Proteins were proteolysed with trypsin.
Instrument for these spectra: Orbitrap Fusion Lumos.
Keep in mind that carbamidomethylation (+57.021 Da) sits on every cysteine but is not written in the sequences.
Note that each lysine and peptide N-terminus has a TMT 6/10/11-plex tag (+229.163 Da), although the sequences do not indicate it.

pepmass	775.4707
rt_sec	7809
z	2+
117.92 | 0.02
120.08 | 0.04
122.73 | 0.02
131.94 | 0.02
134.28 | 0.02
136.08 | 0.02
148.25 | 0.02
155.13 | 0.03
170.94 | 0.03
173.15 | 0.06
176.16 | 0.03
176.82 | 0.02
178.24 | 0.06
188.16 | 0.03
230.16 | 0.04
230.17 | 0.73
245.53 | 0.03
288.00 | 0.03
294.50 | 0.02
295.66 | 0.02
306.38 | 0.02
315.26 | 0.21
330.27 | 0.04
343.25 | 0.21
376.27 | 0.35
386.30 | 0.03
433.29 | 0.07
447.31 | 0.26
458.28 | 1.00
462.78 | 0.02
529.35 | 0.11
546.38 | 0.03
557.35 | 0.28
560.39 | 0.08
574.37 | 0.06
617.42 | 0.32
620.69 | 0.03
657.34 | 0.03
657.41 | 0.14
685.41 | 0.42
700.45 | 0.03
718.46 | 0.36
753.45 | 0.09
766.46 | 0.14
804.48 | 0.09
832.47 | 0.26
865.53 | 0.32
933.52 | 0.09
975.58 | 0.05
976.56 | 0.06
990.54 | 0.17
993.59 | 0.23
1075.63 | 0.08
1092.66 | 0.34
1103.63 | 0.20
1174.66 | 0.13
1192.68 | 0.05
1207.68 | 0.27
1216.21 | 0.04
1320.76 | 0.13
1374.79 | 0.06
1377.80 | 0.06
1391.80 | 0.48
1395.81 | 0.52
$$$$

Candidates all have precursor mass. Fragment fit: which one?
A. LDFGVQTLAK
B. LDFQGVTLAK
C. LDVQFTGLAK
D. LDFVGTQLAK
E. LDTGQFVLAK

Option C: LDVQFTGLAK.

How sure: confident
Fragment assignments: y1 (376.27); y2 (447.31); y3 (560.39); y4 (617.42); y5 (718.46); y6 (865.53); y7 (993.59); y8 (1092.66); y9 (1207.68); b1 (343.25); b2 (458.28); b3 (557.35); b4 (685.41); b5 (832.47); b6 (933.52); b7 (990.54); b8 (1103.63); b9 (1174.66); y5-18 (700.45); y7-18 (975.58); y7-17 (976.56); y8-17 (1075.63); a1 (315.26); a3 (529.35); a4 (657.41); a5 (804.48); parent-18^2 (766.46); F immonium (120.08); intact tag (230.17)